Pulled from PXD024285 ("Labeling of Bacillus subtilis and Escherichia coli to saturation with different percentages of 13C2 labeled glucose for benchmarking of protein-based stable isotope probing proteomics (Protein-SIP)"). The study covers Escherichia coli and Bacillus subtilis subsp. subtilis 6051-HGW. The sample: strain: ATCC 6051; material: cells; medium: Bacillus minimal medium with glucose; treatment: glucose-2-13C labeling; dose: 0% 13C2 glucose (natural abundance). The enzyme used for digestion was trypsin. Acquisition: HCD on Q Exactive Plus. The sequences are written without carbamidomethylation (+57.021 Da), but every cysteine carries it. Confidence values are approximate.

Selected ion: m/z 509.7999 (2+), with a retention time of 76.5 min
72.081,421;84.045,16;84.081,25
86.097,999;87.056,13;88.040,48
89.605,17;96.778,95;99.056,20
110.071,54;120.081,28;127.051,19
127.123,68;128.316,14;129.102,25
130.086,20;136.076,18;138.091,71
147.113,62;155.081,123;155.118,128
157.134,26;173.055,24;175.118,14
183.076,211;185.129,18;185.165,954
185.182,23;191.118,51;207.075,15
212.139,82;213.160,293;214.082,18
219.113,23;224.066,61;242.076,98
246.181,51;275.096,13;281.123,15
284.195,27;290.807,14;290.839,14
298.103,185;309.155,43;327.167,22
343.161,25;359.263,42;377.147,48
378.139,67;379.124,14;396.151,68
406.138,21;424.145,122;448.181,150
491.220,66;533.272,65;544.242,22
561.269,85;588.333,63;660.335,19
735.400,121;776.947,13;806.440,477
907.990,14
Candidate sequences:
1. VIAFNDIVK [firm, 99%]
Modified residues: none; Elemental formula: C48H79N11O13; Mass error: -0.6 ppm; Intensity explained: 66%; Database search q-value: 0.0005; Protein: Glutamate--tRNA ligase (gltX, P22250); Protein's organism: Bacillus subtilis; Measured neutral mass: 1017.585 Da
Peaks accounted for:
  72.081 imm V
  84.081 imm K-NH3
  86.097 imm L/I
  87.056 imm N
  88.040 imm D
  120.081 imm F
  129.102 y1-H2O
  130.086 y1-NH3
  147.113 y1
  157.134 int(IA-CO)
  185.129 int(IA)
  185.165 a2
  191.118 int(AF-CO)
  213.160 b2
  219.113 int(AF)
  246.181 y2
  284.195 b3
  343.161 int(NDI)
  359.263 y3
  377.147 int(FND)
  448.181 int(AFND)
  588.333 y5
  660.335 b6
  735.400 y6
  806.440 y7